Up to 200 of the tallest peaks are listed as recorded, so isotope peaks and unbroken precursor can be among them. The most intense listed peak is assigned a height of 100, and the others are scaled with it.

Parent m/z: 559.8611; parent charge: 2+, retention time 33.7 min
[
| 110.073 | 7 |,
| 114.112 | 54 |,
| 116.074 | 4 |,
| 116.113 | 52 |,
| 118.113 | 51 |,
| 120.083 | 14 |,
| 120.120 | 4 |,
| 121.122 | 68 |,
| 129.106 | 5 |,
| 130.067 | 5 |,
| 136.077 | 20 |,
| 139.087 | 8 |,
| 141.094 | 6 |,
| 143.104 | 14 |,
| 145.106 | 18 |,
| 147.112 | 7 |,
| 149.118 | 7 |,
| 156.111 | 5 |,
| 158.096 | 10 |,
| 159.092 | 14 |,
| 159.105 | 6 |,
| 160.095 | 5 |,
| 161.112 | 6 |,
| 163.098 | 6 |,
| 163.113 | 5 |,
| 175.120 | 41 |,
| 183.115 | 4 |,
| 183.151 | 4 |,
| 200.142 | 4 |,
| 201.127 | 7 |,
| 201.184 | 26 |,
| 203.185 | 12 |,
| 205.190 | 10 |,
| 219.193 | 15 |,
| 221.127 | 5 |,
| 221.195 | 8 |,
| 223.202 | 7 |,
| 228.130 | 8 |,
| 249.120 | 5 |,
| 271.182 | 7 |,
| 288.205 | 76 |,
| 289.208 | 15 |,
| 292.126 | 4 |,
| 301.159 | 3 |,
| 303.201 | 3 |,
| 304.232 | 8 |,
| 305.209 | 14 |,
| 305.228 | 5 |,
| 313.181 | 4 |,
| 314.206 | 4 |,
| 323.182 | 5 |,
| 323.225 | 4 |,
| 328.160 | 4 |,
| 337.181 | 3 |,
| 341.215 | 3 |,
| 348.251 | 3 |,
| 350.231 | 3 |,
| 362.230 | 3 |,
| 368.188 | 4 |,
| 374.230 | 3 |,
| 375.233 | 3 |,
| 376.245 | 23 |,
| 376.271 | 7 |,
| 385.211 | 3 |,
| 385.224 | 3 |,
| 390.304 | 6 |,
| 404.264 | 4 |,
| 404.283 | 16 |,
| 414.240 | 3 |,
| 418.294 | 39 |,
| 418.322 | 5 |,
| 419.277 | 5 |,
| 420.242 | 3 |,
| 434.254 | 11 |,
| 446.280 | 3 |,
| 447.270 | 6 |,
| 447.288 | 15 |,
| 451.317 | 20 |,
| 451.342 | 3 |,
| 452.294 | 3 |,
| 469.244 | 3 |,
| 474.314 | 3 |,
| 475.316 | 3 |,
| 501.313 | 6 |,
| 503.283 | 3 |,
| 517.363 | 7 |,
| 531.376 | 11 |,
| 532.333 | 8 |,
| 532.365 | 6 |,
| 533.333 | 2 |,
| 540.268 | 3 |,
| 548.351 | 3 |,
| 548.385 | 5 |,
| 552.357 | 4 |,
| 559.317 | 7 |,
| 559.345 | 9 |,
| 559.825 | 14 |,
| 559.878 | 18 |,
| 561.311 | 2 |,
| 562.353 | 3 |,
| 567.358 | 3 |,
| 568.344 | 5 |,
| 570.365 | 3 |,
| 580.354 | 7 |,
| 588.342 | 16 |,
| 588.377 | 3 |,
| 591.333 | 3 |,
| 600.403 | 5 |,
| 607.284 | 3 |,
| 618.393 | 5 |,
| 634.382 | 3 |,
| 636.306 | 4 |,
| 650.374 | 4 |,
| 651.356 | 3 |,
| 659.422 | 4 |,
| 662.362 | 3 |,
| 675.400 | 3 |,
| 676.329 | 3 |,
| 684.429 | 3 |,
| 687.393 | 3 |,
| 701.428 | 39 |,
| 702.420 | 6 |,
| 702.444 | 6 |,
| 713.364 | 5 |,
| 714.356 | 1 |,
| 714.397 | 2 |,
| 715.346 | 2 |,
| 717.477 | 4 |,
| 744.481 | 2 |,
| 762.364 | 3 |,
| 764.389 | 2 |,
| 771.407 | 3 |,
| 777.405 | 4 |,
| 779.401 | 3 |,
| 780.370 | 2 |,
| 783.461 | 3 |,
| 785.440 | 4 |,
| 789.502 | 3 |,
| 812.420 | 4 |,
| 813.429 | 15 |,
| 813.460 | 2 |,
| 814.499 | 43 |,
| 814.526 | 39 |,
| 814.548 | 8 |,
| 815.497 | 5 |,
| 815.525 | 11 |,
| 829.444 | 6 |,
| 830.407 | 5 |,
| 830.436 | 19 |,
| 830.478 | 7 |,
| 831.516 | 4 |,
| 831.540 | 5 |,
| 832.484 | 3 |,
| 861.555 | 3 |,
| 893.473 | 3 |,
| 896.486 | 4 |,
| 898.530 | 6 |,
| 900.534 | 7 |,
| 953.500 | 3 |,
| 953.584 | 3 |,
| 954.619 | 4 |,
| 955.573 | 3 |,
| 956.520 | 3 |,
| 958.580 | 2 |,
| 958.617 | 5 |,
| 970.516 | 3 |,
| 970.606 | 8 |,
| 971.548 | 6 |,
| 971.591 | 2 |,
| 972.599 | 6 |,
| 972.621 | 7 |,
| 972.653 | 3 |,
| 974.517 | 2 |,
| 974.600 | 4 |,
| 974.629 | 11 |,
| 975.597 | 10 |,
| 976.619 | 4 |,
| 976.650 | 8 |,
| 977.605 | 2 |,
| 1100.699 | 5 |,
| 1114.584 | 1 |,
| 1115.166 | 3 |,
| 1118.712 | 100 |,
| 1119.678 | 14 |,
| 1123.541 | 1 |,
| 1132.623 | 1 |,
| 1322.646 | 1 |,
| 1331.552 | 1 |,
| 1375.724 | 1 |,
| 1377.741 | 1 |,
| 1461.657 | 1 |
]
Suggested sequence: (+304.21)-LLSVNIR
Assignment confidence: near certain
Modified residues: an iTRAQ 8-plex tag on the N-terminus
Elemental formula: C43[13C]7H91N14[15N]O13
Theoretical neutral mass: 1117.7126 Da
Error: -4.4 ppm
Protein match: Glutamate--tRNA ligase (EPRS1, A0ABI7W2Q3)
Protein positions: 1340-1346
Neutral mass: 1117.708 Da
Peaks accounted for: 114.112 reporter | 116.113 reporter | 118.113 reporter | 120.120 reporter | 121.122 reporter | 175.120 y1 | 288.205 y2 | 289.208 y2 iso1 | 305.209 cleaved tag | 385.211 y3-NH3 | 390.304 a1 | 418.294 b1 | 501.313 y4 | 531.376 b2 | 588.342 y5 | 600.403 b3-H2O | 701.428 y6 | 717.477 b4 | 814.499 b5-NH3 | 815.497 b5-NH3 iso1 | 831.516 b5 | 1118.712 parent

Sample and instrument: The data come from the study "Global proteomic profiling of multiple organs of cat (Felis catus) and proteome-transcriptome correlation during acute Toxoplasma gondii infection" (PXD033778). This sample is of Felis catus origin. Sample conditions: time: 7 days post-infection. Digestion was done with trypsin. The measurements were made on TripleTOF 5600.